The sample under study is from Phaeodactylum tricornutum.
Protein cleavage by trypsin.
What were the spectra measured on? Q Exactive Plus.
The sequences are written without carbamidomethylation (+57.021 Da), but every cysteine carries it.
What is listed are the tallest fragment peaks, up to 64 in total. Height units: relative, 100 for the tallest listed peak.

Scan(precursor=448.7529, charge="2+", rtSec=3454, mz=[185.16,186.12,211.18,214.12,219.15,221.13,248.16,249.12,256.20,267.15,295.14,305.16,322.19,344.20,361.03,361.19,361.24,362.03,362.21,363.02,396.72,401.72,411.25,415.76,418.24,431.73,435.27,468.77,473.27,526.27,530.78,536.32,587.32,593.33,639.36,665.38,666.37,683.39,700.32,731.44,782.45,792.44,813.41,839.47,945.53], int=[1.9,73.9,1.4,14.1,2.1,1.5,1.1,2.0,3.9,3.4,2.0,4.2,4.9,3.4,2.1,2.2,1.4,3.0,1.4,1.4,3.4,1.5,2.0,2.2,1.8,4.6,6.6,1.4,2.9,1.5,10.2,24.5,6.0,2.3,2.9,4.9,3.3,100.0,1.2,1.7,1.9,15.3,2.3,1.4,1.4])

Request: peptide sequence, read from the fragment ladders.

Charge 2+ and m/z 448.7529 put the neutral mass of the precursor at 895.491 Da.

The y ladder begins at 19.018 (water plus a proton) and is read from the C-terminus:
y2 322.19: +303.17 = a gap consistent with F + R
y3 435.27: +113.08 = L/I
y4 536.32: +101.05 = T
y5 683.39: +147.07 = F
y6 782.45: +99.06 = V
Whole peptide (MH+) minus the last y ion: 114.05 = N

b series read N-terminus first; origin at a proton (1.007):
b2 214.12: +213.11 = a gap consistent with G + R, or N + V
b3 361.19: +147.07 = F

Reading, N- to C-terminus: NVFTL<gap 303.17> (unresolved stretches are given as masses). Read L as L or I.

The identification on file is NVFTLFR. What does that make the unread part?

- FR: calculated 303.170, observed 303.17
The peptide's calculated mass is 895.492 Da.

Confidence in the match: 99%
Identified fragments: 186.12 a2; 214.12 b2; 221.13 internal-FT-CO; 249.12 internal-FT; 305.16 y2-NH3; 322.19 y2; 344.20 internal-FTL-H2O; 361.19 b3; 362.21 internal-FTL; 418.24 y3-NH3; 435.27 y3; 536.32 y4; 665.38 y5-H2O; 683.39 y5; 782.45 y6